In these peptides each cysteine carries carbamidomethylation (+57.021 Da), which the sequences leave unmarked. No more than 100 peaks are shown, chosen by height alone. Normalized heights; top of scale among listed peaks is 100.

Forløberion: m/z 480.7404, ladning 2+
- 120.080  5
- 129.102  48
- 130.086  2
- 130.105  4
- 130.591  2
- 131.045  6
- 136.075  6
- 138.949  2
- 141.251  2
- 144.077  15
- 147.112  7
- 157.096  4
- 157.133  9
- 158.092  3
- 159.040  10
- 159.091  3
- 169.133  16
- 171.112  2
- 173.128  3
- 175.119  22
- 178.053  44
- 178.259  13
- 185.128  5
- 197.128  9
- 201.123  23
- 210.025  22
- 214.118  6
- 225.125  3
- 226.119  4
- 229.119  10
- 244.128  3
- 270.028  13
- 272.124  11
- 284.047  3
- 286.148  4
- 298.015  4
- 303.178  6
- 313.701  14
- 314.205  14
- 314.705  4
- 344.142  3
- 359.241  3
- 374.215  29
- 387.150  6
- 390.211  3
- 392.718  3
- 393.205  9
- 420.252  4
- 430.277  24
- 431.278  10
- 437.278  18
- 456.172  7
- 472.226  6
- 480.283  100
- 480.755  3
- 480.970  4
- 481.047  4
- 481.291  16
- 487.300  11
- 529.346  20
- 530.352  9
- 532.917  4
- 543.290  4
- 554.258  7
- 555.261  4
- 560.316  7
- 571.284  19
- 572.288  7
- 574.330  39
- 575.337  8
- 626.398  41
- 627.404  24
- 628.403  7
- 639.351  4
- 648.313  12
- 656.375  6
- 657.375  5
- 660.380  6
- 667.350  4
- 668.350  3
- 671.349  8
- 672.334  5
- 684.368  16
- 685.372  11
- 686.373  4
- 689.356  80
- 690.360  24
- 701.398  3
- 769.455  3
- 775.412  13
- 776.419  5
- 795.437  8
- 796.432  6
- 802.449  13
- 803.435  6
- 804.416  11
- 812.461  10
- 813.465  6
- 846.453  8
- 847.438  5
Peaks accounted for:
689.356 y6
574.330 y5
374.215 y3
690.360 y6+i
175.119 y1
802.449 y7
487.300 y4
272.124 b2
159.040 b1
575.337 y5+i
671.349 y6-H2O
456.172 b4-H2O
131.045 a1
472.226 parent-NH3²⁺
303.178 y2
387.150 b3
672.334 y6-NH3
286.148 y2-NH3
158.092 y1-NH3
392.718 y7-H2O²⁺
244.128 a2
Possible peptides:
- (+43.01)-DIDSLAQR: fairly high, 85%
Mods: carbamylation on the N-terminus
Theoretical neutral mass: 959.4672 Da
Precursor mass error: -1.0 ppm
Matched intensity: 27%
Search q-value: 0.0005
From protein: Protein ERGIC-53 (Lman1, Q9D0F3)
Residues: 456-463
Organism: Mus musculus

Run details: The sample was obtained from Mus musculus. Sample conditions: material: liver; time: adult; extract: 80S ribosome (monosome) proteins. Protein digestion was performed with trypsin. Peptides were fragmented with HCD and the spectra were recorded on Orbitrap Fusion Lumos.